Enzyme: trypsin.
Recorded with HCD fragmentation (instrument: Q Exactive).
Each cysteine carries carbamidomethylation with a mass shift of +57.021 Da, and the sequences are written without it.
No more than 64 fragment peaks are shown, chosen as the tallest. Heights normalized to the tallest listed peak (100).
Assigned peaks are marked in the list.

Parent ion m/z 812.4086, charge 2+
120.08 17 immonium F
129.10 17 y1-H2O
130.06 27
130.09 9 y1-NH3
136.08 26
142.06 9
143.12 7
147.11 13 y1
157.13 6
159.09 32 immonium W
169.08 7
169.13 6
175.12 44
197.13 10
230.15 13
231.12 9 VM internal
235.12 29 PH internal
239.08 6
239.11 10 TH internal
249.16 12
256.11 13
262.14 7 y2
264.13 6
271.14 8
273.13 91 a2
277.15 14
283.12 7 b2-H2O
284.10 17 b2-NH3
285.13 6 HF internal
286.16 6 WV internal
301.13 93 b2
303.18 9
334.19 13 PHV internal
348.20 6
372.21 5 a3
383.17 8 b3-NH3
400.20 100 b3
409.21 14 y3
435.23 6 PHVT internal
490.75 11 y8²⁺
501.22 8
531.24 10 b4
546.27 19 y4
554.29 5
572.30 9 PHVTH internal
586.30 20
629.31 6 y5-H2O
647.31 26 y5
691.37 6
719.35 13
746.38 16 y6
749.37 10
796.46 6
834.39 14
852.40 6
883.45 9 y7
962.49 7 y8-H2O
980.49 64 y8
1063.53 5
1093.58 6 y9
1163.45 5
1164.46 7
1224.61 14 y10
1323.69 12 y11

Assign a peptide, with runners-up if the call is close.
{"NWVMIPHVTHFDK": "99%"}

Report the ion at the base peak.
m/z 400.20 is identified as b3, representing the first 3 residues (NWV), charge 1+.

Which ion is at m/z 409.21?
What appears at m/z 409.21 is y3, namely the last 3 residues (FDK), charge 1+.

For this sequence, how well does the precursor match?
The error is -0.1 ppm relative to the theoretical m/z of 812.4087.